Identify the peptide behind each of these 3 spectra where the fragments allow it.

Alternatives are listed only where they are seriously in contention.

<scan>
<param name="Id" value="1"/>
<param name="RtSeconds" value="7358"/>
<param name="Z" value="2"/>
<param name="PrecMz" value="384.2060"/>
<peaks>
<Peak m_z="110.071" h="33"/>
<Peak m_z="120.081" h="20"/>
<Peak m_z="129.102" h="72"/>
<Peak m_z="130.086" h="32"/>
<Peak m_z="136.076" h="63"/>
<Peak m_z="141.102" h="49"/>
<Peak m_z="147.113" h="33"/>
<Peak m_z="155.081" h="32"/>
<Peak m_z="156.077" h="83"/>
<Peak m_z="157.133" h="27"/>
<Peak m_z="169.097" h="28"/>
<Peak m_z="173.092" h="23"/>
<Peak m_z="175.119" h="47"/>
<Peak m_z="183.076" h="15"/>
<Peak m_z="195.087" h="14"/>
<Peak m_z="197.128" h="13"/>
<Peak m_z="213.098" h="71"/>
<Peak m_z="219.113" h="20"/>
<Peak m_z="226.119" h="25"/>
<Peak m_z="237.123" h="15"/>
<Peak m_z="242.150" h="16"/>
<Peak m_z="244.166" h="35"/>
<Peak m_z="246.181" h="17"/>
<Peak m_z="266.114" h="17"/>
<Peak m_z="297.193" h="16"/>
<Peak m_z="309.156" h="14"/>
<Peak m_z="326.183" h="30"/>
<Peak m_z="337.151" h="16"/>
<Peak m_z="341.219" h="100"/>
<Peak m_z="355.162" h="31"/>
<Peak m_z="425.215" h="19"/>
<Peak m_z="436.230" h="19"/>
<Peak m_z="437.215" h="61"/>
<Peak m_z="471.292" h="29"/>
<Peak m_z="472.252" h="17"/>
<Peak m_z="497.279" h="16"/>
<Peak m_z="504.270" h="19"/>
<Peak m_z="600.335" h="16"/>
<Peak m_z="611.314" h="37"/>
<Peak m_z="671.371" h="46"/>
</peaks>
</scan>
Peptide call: GVSVYSR, probability 0.80 or something unlisted, probability 0.20
Annotated peaks:
129.102  a2
136.076  immonium Y
175.119  y1
611.314  y5
226.119  b3-H2O
425.215  y3

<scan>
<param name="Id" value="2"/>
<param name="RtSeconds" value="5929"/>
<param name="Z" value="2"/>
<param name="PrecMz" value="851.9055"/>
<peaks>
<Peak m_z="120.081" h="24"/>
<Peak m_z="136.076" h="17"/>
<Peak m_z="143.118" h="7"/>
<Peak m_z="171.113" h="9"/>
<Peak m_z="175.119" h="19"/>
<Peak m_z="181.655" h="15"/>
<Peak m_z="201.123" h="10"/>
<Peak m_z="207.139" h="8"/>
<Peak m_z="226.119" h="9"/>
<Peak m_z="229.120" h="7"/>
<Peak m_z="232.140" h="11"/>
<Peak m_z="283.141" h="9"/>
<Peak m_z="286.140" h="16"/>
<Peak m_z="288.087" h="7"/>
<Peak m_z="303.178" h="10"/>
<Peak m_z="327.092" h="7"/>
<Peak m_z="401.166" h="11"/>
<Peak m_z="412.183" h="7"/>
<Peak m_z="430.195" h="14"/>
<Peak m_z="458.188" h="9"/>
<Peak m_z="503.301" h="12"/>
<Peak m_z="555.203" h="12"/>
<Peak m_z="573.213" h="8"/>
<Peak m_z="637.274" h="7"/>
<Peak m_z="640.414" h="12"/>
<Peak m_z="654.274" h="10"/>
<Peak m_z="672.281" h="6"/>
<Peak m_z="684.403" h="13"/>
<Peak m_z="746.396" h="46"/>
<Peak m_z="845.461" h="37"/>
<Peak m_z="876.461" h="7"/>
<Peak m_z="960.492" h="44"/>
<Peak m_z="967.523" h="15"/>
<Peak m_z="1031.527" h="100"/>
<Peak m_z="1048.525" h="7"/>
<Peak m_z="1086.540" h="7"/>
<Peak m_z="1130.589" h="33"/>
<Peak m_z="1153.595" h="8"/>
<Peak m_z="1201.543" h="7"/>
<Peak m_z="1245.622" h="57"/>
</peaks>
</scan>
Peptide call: GDDGLDVADVGWSLAGR, probability 0.99
Calculated monoisotopic mass: 1701.7958 Da; Mass error: +0.4 ppm
Annotated peaks:
1031.527  y10
1245.622  y12
746.396  y7
960.492  y9
845.461  y8
1130.589  y11
175.119  y1
286.140  int(DGL)
430.195  a5
555.203  b6-H2O
232.140  y2
401.166  int(DDGL)
303.178  y3
654.274  b7-H2O
201.123  int(SL)
171.113  int(GL)
458.188  b5
573.213  b6
143.118  int(GL-CO)
229.120  int(LD)
327.092  b4-H2O
672.281  b7

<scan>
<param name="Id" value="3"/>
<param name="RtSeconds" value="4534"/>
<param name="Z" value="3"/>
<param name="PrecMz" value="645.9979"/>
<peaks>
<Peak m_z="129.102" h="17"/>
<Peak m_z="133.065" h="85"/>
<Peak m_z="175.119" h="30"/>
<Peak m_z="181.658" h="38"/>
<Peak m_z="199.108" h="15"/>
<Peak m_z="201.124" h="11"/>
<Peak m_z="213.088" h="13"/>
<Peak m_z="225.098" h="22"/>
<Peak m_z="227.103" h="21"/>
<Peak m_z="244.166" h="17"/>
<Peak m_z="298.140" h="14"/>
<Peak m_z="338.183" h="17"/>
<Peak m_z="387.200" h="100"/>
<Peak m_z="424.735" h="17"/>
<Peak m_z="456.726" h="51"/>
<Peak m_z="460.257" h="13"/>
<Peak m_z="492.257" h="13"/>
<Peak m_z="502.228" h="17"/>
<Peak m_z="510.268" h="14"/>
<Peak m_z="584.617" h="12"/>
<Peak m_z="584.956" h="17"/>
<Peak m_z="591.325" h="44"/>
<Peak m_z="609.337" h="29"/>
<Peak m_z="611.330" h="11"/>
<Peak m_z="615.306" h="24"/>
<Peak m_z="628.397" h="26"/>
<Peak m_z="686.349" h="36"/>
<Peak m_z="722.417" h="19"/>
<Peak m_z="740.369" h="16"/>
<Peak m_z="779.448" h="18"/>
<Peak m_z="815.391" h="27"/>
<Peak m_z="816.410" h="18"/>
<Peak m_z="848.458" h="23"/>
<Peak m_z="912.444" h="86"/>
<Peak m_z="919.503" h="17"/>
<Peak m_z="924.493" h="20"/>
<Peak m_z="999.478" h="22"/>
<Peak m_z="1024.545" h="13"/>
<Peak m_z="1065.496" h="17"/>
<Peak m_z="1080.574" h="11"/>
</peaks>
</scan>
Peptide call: SHIATVLGSASPEAIDPDR, probability 0.99
Calculated monoisotopic mass: 1934.9698 Da; Mass error: +1.1 ppm
Annotated peaks:
387.200  y3
912.444  y8
456.726  y8++
591.325  b6-H2O
686.349  y6
175.119  y1
609.337  b6
815.391  y7
615.306  y5
848.458  b9-H2O
999.478  y9
225.098  b2
227.103  int(PE)
722.417  b7
779.448  b8
338.183  b3
424.735  b9-H2O++
502.228  y4
919.503  b10-H2O
199.108  int(PE-CO)
510.268  b5
298.140  int(PEA)
213.088  int(DP)
492.257  b5-H2O
1024.545  b11
460.257  b10-H2O++
201.124  int(TV)

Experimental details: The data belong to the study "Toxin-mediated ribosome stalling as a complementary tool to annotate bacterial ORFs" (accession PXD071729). Biological source: Mycobacterium tuberculosis H37Rv. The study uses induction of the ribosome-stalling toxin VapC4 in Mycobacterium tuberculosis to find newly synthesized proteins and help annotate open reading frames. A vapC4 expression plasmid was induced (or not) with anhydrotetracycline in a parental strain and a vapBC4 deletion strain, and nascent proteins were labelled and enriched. Protease used: trypsin. Measurements were performed with Orbitrap Eclipse as the instrument.